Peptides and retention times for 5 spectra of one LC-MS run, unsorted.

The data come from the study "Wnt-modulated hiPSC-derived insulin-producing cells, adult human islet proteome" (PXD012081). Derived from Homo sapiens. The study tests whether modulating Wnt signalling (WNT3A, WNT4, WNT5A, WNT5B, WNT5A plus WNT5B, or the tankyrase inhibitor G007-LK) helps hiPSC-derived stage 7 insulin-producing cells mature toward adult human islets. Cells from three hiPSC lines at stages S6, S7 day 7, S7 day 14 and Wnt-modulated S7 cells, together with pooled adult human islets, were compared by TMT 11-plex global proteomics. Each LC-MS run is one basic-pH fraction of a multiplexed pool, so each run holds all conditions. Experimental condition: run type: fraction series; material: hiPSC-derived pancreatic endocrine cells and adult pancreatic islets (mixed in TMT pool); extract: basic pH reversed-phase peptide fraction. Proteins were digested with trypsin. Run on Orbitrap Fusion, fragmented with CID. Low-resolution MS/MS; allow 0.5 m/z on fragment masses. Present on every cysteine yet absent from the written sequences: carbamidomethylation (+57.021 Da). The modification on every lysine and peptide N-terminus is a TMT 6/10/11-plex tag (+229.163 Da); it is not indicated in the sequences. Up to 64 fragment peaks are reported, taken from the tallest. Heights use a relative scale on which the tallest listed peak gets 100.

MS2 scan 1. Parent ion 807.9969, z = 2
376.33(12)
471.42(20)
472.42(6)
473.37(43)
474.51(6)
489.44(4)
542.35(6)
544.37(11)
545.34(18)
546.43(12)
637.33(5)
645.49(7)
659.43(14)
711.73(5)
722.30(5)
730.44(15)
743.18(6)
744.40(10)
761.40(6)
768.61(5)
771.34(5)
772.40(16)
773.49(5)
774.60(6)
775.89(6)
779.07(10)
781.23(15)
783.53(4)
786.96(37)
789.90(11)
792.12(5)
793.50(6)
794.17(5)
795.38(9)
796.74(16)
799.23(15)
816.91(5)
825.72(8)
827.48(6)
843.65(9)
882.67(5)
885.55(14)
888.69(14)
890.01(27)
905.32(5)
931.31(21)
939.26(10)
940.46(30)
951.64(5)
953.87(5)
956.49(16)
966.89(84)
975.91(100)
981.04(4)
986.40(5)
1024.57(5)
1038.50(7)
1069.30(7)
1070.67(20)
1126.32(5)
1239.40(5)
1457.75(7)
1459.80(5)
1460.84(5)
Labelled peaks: y1 +K = 376.33, y2 +L = 489.44, y5 +ALG = 730.44, y6 +L = 843.65, y8 +NL = 1070.67, b3 +AED = 545.34, b5 +NL = 772.40, b6 +L = 885.55, b7 +A = 956.49, y2-H2O = 471.42, a5 = 744.40, y4 or b4 = 659.43, precursor-H2O²⁺ = 799.23, b5 iso1 = 773.49
Possible identities: {"AEDNLLALGLK": "confident, 99%"}
tR = 138.7 min

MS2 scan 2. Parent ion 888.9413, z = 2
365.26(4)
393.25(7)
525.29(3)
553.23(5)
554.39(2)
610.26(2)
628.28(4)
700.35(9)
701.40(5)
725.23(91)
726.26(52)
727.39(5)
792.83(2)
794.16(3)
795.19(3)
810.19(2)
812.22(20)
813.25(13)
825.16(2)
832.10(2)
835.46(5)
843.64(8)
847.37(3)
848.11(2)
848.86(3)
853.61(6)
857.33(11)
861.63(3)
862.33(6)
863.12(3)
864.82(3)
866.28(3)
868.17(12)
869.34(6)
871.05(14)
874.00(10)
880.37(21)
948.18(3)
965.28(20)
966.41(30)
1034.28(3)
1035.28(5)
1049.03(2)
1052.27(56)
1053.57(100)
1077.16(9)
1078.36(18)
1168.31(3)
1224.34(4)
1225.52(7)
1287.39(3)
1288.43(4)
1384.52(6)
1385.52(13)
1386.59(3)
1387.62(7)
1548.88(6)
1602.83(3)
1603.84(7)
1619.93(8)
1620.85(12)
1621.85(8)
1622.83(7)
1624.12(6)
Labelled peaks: y6 = 700.35, y8 +PA = 868.17, y9 +P = 965.28, y10 +S = 1052.27, y12 +GD = 1224.34, y13 +C = 1384.52, b1 +Y = 393.25, b2 +C = 553.23, b3 +G = 610.26, b4 +D = 725.23, b5 +S = 812.22, b8 +PPA = 1077.16, b10 +PI = 1287.39, y10-H2O = 1034.28, b5-H2O = 794.16, a1 = 365.26, a2 = 525.29, b2 iso1 = 554.39, y6 iso1 = 701.40, b4 iso1 = 726.26, b5 iso1 = 813.25, y8 iso1 = 869.34
Possible identities: {"YCGDSPPAPIVSER": "confident, 99%"}
tR = 48.4 min

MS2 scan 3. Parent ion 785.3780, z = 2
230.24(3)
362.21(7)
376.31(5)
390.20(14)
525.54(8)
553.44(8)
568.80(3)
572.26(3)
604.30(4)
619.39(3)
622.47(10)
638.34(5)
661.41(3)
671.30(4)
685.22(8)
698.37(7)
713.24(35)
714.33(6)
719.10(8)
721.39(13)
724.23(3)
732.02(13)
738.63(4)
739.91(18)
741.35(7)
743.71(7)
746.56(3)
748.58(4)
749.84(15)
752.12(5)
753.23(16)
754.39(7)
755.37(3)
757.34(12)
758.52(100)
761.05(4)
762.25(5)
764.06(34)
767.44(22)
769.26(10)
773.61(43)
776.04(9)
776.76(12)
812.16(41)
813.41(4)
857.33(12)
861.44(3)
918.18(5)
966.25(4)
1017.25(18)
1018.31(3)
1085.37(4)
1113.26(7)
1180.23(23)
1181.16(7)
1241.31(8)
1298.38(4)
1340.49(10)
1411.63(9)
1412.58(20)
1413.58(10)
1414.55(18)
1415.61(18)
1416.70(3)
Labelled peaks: y5 = 604.30, y6 +G = 661.41, y7 +P = 758.52, y8 +V = 857.33, y9 +C = 1017.25, y10 +Y = 1180.23, b1 +C = 390.20, b2 +Y = 553.44, b3 +C = 713.24, b4 +V = 812.16, b6 +PG = 966.25, b7 +F = 1113.26, b8 +Q = 1241.31, b9 +G = 1298.38, y7-NH3 = 741.35, a1 = 362.21, a3 = 685.22, a7 = 1085.37, precursor-H2O²⁺ = 776.04, b3 iso1 = 714.33, y9 iso1 = 1018.31, y10 iso1 = 1181.16
Possible identities: {"CYCVPGFQGPR": "confident, 99%"}
tR = 60.4 min

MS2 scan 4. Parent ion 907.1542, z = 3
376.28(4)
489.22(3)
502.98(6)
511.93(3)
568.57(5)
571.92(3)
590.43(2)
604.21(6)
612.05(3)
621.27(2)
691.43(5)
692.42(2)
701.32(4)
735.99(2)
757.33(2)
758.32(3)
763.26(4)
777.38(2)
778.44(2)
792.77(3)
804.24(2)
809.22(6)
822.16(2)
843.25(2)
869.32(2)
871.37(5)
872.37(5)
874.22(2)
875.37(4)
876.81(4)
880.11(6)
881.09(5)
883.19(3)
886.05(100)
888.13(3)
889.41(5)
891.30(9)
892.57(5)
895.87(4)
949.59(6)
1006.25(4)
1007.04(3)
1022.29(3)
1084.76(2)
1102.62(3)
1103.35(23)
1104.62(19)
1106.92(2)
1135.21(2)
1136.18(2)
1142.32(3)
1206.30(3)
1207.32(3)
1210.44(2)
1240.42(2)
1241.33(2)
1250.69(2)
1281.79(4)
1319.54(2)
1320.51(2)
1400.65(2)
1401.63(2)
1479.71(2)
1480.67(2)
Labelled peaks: y2 +IK = 489.22, y5 +ITT = 804.24, y6 +S = 891.30, y8 +PD = 1103.35, y9 +H = 1240.42, y11²⁺ +IC = 757.33, y12²⁺ +A = 792.77, b3 +ATT = 502.98, b6 +M(ox)GD = 822.16, b8 +TV = 1022.29, b9 +L = 1135.21, b10 +A = 1206.30, b11 +I = 1319.54, b11 iso1 = 1320.51
Possible identities: {"ATTM(ox)GDTVLAICHPDSITTIK": "confident, 99%"}
tR = 115.0 min

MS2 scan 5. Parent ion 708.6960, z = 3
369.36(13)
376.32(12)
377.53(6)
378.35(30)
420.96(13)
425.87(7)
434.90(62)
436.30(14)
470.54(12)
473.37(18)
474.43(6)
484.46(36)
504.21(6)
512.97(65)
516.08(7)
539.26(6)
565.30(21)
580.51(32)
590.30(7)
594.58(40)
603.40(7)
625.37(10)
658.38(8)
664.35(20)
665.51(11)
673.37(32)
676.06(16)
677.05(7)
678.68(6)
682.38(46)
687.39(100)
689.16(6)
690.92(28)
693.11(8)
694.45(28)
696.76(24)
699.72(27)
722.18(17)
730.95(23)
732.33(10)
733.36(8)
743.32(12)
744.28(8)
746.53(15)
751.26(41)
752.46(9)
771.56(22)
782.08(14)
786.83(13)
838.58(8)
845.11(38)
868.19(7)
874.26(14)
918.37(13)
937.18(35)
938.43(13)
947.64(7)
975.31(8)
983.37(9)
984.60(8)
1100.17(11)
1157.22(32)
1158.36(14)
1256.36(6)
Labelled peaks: y4 = 436.30, y5 +E = 565.30, y6 +V = 664.35, y7 +S = 751.26, y7²⁺ = 376.32, y8 +W = 937.18, y10 +GY = 1157.22, y11 +V = 1256.36, b3 +TAH = 539.26, b5²⁺ +SE = 378.35, b6 +L = 868.19, b6²⁺ = 434.90, b7²⁺ +V = 484.46, b8²⁺ +G = 512.97, b9²⁺ +Y = 594.58, b10²⁺ +W = 687.39, b11²⁺ +S = 730.95, b13²⁺ +VE = 845.11, b14²⁺ +F = 918.37, b16²⁺ +GG = 975.31, b12-H2O²⁺ = 771.56, y6 iso1 = 665.51, y7 iso1 = 752.46, y10 iso1 = 1158.36
Possible identities: {"TAHSELVGYWSVEFGGR": "confident, 99%"}
tR = 112.8 min